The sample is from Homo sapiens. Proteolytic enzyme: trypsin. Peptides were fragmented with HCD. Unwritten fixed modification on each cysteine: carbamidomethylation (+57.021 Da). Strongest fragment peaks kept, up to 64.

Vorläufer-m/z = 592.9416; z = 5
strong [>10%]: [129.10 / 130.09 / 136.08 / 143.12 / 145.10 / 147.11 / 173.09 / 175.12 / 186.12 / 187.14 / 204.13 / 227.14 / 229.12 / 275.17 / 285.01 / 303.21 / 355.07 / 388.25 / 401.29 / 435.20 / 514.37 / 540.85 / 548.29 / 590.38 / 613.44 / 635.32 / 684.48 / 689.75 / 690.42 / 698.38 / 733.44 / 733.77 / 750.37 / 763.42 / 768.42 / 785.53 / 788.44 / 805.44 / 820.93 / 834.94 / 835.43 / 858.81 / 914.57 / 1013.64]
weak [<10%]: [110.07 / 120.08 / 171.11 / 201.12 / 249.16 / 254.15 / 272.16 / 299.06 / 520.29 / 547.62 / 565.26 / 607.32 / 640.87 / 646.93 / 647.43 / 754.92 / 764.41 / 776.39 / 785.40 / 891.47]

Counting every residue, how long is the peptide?
The peptide has 26 residues.

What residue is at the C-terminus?
K, that is, lysine.

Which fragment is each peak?
ion	m/z
imm(F)	120.08
y1-H2O	129.10
y1-NH3	130.09
imm(Y)	136.08
y1	147.11
y2-H2O	186.12
y2	204.13
y3	275.17
y4	388.25
b3	435.20
a4	520.29
y10++	540.85
b4	548.29
y11++	590.38
a5	607.32
b5	635.32
y12++	646.93
y12++ M+1	647.43
y19+++	689.75
y20+++	733.44
y20+++ M+1	733.77
b6	763.42
b13-H2O++	776.39
b13++	785.40
b20+++	788.44
b14++	834.94
b15++	891.47

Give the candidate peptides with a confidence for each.
#1 DRYISKMFLRGDSVIVVLRNPLIAGK, 99%

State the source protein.
Small nuclear ribonucleoprotein Sm D2 (SNRPD2, P62316), residues 93 to 118.

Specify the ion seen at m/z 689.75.
The ion y19+++ gives the peak at m/z 689.75; it corresponds to the last 19 residues (FLRGDSVIVVLRNPLIAGK), charge 3+.

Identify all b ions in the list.
b3, b4, b5, b6, b13, b14, b15 and b20.